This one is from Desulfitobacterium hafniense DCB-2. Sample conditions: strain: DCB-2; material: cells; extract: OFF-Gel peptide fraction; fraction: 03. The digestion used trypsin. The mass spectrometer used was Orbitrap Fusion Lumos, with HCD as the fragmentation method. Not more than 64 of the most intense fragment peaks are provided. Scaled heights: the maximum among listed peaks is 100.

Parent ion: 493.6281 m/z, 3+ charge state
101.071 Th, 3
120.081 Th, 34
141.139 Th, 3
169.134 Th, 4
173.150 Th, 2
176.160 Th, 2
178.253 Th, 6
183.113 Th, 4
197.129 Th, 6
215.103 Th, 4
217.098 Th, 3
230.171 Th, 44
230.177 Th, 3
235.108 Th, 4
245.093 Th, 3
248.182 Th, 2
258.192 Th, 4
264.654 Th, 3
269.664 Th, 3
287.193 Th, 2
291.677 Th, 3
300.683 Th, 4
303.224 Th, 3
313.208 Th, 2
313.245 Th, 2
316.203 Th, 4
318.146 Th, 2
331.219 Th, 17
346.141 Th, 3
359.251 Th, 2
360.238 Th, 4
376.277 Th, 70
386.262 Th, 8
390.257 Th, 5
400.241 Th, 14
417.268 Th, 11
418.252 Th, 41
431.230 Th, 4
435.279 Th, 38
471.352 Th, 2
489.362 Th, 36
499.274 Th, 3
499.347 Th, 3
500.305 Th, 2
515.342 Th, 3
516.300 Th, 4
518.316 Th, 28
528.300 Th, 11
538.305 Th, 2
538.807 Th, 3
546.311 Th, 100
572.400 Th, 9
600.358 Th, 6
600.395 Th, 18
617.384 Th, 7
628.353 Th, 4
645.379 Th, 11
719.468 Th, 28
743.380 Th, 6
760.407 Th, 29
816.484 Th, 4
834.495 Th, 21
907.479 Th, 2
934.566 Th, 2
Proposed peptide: [TMT6plex]-TSQVDFT[Dehydrated]LK[TMT6plex]
Match probability: 90%
Close rivals: none
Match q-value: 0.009 | Protein match: Putative cell wall binding repeat 2-containing protein (Dhaf_4483, B8FWI6) | Observed mass: 1477.862 Da | Order taken from the database: none
Marked peaks: 101.071 imm. Q, 120.081 imm. F, 169.134 int. T[Dehydrated]L-CO, 197.129 int. T[Dehydrated]L, 215.103 int. VD, 230.171 intact tag, 303.224 a1, 331.219 b1, 346.141 int. DFT[Dehydrated], 359.251 y1-NH3, 360.238 y4 2+, 376.277 y1, 390.257 a2, 400.241 b2-H2O, 418.252 b2, 471.352 y2-H2O, 489.362 y2, 518.316 a3, 528.300 b3-H2O, 546.311 b3, 572.400 y3, 617.384 a4, 628.353 b4-NH3, 645.379 b4, 719.468 y4, 743.380 b5-NH3, 760.407 b5, 816.484 y5-H2O, 834.495 y5, 907.479 b6